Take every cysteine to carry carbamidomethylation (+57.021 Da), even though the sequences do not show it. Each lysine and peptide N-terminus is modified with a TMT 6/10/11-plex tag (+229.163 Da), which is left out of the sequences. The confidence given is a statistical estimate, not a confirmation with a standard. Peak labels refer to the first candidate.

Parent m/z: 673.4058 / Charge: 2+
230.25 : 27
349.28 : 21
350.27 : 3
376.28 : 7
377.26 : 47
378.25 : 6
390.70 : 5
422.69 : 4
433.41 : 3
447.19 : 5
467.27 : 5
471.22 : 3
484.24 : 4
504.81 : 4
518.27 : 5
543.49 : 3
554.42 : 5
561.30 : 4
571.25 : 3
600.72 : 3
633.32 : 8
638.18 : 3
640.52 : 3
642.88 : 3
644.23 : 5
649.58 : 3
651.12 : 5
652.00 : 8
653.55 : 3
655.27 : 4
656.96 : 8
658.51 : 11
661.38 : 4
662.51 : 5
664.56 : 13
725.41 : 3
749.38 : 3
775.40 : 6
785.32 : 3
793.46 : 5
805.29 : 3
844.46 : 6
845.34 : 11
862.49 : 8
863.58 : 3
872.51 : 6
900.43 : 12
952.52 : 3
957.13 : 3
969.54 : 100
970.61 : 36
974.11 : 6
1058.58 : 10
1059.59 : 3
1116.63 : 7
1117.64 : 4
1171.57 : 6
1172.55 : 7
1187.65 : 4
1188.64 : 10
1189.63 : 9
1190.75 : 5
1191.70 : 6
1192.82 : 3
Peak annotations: a1 349.28, b1 377.26, b1 iso1 378.25, y4-NH3 467.27, y4 484.24, b3 561.30, y5 571.25, y6-NH3 655.27, parent-H2O 2+ 664.56, b5 775.40, b6-H2O 844.46, b6 862.49, b6 iso1 863.58, y8 872.51, y9-NH3 952.52, y9 969.54, y9 iso1 970.61, b8 1058.58, b8 iso1 1059.59, b9 1171.57
Suggested sequence: FPSLTSPVLR (99%)
Elemental formula: C60[13C]4H105N14[15N]O16
Precursor mass error: +0.2 ppm
Bond coverage: 7 of 9
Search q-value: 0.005
Source protein: NHS-like protein 2 (NHSL2, Q5HYW2)
Species: Homo sapiens
Precursor neutral mass: 1344.797 Da
Stretches of unproven order: L4-T5, P7-V8

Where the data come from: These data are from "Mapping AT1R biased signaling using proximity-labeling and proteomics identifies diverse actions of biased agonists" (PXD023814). In terms of species, the sample is from Homo sapiens. Proteolytic enzyme: trypsin. MS2 fragmentation method: CID. Fragment m/z values are accurate only to about 0.5.